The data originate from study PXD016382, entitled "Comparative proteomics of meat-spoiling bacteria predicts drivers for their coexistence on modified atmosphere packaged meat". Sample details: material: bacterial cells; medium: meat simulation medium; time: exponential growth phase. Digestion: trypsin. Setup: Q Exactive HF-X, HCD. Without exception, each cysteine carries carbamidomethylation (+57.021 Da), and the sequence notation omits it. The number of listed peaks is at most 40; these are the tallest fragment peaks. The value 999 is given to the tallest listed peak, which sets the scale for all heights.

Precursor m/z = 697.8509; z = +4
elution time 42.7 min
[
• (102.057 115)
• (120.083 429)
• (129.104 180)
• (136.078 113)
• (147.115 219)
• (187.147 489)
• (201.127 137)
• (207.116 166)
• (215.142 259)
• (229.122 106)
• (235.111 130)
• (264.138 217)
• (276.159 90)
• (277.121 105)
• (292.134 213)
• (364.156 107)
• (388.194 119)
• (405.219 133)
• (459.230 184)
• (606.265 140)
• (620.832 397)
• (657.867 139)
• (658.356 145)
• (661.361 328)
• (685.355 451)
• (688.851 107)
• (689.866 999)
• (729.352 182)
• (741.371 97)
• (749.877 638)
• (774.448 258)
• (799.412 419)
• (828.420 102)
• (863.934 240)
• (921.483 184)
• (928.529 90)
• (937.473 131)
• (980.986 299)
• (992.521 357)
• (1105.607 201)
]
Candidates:
- TLEEGQAVSFEVEEGNRGPQAANVEK 0.90
Modifications: none
Calculated mass: 2787.3311 Da
Explained intensity: 59%
Cleavages seen: 11 of 25
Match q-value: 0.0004
Protein: Cold-shock protein (CKN69_00580, A0A2R8A1N4)
Protein's organism: Carnobacterium divergens
Neutral mass: 2787.374 Da
Stretches of unproven order: T1-L2, E3-A7, G15-V24
Assigned peaks: 147.115 y1 +K, 276.159 y2 +E, 620.832 y12 2+, 685.355 y13 2+ +E, 749.877 y14 2+ +E, 799.412 y15 2+ +V, 863.934 y16 2+ +E, 937.473 y17 2+ +F, 980.986 y18 2+ +S, 215.142 b2 +TL, 729.352 b7, 828.420 b8 +V, 129.104 y1-H2O, 187.147 a2, 201.127 internal-EV-CO, 207.116 internal-SF-CO, 229.122 internal-EV, 235.111 internal-SF, 277.121 internal-FE, 364.156 internal-SFE, 405.219 internal-AVSF, 102.057 E immonium, 120.083 F immonium